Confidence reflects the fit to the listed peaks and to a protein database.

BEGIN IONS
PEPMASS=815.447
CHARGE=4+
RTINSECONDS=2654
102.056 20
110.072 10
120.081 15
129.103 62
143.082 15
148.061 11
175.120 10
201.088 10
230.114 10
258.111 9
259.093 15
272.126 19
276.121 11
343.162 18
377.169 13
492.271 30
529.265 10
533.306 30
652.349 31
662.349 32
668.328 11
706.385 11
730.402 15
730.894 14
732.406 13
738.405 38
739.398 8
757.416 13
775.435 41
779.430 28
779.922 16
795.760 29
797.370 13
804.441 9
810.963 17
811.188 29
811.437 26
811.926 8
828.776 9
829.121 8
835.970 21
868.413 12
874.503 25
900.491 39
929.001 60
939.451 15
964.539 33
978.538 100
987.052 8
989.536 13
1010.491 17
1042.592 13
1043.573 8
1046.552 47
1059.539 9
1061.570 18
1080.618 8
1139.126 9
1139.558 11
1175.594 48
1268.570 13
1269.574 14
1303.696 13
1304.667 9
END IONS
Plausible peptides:
#1 ALLERERDAALATFLEGVKEGDVLEGTVTR, 90%
Elemental formula: C141H236N40O48
Monoisotopic mass: 3257.7256 Da
Bonds covered: 14 of 29
Source protein: Ribosomal protein S1, putative (DVU_1469, Q72C15)
Organism: Nitratidesulfovibrio vulgaris
Observed mass: 3257.759 Da
Order not shown by the fragments: A1-D8, A9-F14, G26-T29
Peaks accounted for: y1+ 175.120, y5+ 533.306, y6+ 662.349, y7+ 775.435, y8+ 874.503, y9+ 989.536, y10+ 1046.552, y11+ 1175.594, y12+ 1303.696, y12++ 652.349, y14++ 730.402, b8++ 492.271, b14++ 779.430, b15++ 835.970, b16++ 900.491, b17++ 929.001, b18++ 978.538, b19++ 1042.592, b20+++ 738.405, b21+++ 757.416, b22+++ 795.760, b23+++ 828.776, p-NH3++++ 811.188, int DAA 258.111, immonium E 102.056, immonium F 120.081, p-NH3++++ 13C 811.437
Probably co-isolated: AAEAPVEEAAAEEVVEEAAAETQE (3+), giving b2+ 143.082, y1+ 148.061, b3+ 272.126, y2+ 276.121, b4+ 343.162, y3+ 377.169, b7+ 668.328, b8+ 797.370, b9+ 868.413, b10+ 939.451, b11+ 1010.491, b13+ 1268.570

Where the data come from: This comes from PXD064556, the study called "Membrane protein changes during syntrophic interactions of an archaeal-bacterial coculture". The study's record names Nitratidesulfovibrio vulgaris str. Hildenborough and Methanococcus maripaludis S2. Conditions of this sample: material: whole cells; medium: CCMA medium, anaerobic, 37 °C; time: stationary phase. The digesting enzyme was trypsin. Measured on Orbitrap Exploris 480 (HCD).